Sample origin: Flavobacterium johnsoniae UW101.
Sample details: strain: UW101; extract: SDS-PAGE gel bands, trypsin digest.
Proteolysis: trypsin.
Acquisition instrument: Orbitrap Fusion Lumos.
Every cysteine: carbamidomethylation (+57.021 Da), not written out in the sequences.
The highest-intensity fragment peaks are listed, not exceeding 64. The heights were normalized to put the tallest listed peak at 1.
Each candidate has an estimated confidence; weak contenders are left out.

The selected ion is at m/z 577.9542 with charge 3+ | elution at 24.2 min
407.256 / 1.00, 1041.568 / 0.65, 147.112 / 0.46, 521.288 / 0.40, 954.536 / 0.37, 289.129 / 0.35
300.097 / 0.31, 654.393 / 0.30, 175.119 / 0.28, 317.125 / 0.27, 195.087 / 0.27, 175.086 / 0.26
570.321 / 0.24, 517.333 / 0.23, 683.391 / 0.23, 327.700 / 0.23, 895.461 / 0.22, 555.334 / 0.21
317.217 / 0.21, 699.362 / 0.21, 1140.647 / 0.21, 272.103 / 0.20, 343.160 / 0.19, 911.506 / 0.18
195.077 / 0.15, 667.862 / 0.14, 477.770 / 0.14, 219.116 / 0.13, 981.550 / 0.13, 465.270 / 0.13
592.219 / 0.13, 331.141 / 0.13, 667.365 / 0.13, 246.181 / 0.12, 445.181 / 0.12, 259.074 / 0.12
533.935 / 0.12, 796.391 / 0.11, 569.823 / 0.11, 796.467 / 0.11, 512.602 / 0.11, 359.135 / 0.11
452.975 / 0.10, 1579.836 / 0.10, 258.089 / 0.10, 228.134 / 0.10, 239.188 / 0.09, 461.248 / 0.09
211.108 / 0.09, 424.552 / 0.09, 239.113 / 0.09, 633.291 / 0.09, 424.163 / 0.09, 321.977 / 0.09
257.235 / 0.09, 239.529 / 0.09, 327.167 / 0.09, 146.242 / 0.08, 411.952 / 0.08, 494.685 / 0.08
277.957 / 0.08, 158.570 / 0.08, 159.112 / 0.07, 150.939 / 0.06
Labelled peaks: 147.112 y1, 246.181 y2, 317.217 y3, 159.112 y3(2+), 517.333 y5, 654.393 y6, 327.700 y6(2+), 954.536 y10, 477.770 y10(2+), 1041.568 y11, 521.288 y11(2+), 1140.647 y12, 317.125 b2, 445.181 b3, 592.219 b4, 699.362 y14-18(2+), 300.097 b2-17, 289.129 a2, 239.113 int HT, 331.141 int W[Oxidation]Q
Leading candidate: NW[Oxidation]QM[Oxidation]VSGGSVHTVAVK
Chance of being right: 0.75
Neutral mass: 1730.841 Da